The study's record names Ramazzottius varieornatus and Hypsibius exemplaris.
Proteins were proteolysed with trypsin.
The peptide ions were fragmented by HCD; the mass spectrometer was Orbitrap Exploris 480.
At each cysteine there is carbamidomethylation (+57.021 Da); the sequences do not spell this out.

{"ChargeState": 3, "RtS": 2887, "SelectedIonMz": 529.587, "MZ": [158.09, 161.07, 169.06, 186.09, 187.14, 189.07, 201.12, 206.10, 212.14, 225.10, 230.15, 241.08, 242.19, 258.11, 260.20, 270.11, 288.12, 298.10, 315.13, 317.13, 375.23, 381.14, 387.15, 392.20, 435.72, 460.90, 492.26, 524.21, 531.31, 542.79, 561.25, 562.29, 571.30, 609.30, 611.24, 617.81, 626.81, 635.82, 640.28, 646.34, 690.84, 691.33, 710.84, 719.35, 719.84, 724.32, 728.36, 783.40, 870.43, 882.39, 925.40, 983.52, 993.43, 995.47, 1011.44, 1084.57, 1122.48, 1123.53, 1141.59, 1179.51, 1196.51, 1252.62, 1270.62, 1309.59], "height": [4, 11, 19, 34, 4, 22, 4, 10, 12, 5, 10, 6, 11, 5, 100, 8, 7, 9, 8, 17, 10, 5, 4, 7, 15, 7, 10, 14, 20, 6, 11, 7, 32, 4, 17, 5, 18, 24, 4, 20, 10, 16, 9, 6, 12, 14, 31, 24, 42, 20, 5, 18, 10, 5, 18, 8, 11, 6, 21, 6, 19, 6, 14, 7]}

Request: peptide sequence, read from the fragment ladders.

Precursor m/z = 529.587, charge = 3+, neutral mass = 1585.739 Da.

y series, C-terminal end first, starting from the mass of water plus a proton (19.018):
y2 260.20: +241.18 = a gap that fits K + L/I (order open)
y3 375.23: +115.03 = D
y5 531.31: +156.08 = a gap that fits G + V (order open)
y6 646.34: +115.03 = D
y7 783.40: +137.06 = H
y8 870.43: +87.03 = S
y9 983.52: +113.09 = L/I
y10 1084.57: +101.05 = T
y11 1141.59: +57.02 = G
y12 1270.62: +129.03 = E
Difference between MH+ and the last y ion: 316.13 = a gap that fits C(+57.02) + R (order open)

We read the b series from the N-terminus, starting from a proton (1.007):
b2 189.07: +188.06 = a gap that fits G + M, or S + T (order open)
b3 317.13: +128.06 = Q

These singly charged ions give only part of the sequence: <gap 188.06>QEGTLSHD<gap 156.08>D<gap 241.18>. Read L as L or I.

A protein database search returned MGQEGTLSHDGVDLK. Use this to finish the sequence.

The gap of 188.06 is MG, calculated 188.062.
The gap of 156.08 is GV, calculated 156.090.
The gap of 241.18 is LK, calculated 241.179.
Its calculated mass is 1585.741 Da, and the precursor gives 1585.739.

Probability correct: 99%
What each peak is: 158.09 -> internal-GQ-CO, 161.07 -> a2, 186.09 -> internal-GQ, 189.07 -> b2, 201.12 -> internal-LS, 225.10 -> internal-SH, 242.19 -> y2-H2O, 258.11 -> internal-QE, 260.20 -> y2, 270.11 -> internal-EGT-H2O, 288.12 -> internal-EGT, 315.13 -> internal-GQE, 317.13 -> b3, 375.23 -> y3, 387.15 -> internal-DGVD, 392.20 -> y7²⁺, 435.72 -> y8²⁺, 492.26 -> y9²⁺, 531.31 -> y5, 542.79 -> y10²⁺, 562.29 -> y11-H2O²⁺, 571.30 -> y11²⁺, 626.81 -> y12-H2O²⁺, 635.82 -> y12²⁺, 646.34 -> y6, 690.84 -> y13-H2O²⁺, 691.33 -> y13-NH3²⁺, 719.35 -> y14-H2O²⁺, 719.84 -> y14-NH3²⁺, 728.36 -> y14²⁺, 783.40 -> y7, 870.43 -> y8, 983.52 -> y9, 1084.57 -> y10, 1141.59 -> y11, 1252.62 -> y12-H2O, 1270.62 -> y12